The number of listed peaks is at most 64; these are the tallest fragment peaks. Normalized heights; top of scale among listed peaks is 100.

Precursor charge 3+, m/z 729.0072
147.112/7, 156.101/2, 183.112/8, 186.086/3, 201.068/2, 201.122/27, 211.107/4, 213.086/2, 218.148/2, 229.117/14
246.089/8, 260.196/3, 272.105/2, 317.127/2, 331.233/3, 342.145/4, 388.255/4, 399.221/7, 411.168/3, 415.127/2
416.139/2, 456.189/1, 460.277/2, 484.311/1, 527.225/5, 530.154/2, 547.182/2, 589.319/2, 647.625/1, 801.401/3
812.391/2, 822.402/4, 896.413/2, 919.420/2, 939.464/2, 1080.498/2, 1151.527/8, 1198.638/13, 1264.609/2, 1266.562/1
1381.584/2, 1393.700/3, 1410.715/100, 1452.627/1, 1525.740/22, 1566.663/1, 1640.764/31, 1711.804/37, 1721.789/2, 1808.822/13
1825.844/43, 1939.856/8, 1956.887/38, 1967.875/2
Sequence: EVMNADDPDLQRPDEEAIK 0.99
Theoretical neutral mass: 2184.0005 Da; Mass error: -0.3 ppm; Taxon: Homo sapiens; Measured neutral mass: 2184.000 Da
Assigned peaks: y1 (147.112); int(NA) (186.086); a2 (201.122); b2-H2O (211.107); int(DP) (213.086); b2 (229.117); int(MN) (246.089); y2 (260.196); int(MNA) (317.127); y3 (331.233); b3-H2O (342.145); int(NADD) (416.139); b4-H2O (456.189); y4 (460.277); b5-H2O (527.225); y5 (589.319); y7 (801.401); y10 (1198.638); y12-NH3 (1393.700); y12 (1410.715); y13 (1525.740); y14 (1640.764); y15 (1711.804); y16-NH3 (1808.822); y16 (1825.844); y17-NH3 (1939.856); y17 (1956.887)

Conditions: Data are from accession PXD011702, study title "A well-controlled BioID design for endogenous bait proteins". Species: Homo sapiens. HCT116 cells, doxorubicin 1 µM and biotin 50 µM for 24 h, RIPA lysis, streptavidin bead enrichment of biotinylated proteins, on-bead trypsin digestion, label-free LC-MS/MS on Q Exactive (HCD). Recorded for this sample: strain: HCT116; material: cells; treatment: doxorubicin and biotin; dose: doxorubicin 1 µM; biotin 50 µM; time: 24 h; medium: McCoy's 5A with dialyzed FBS; extract: streptavidin enrichment of biotinylated proteins. Cleavage enzyme: trypsin. The mass spectrometer was Q Exactive. Fragment peaks have been charge-reduced to 1+ wherever their charge could be determined.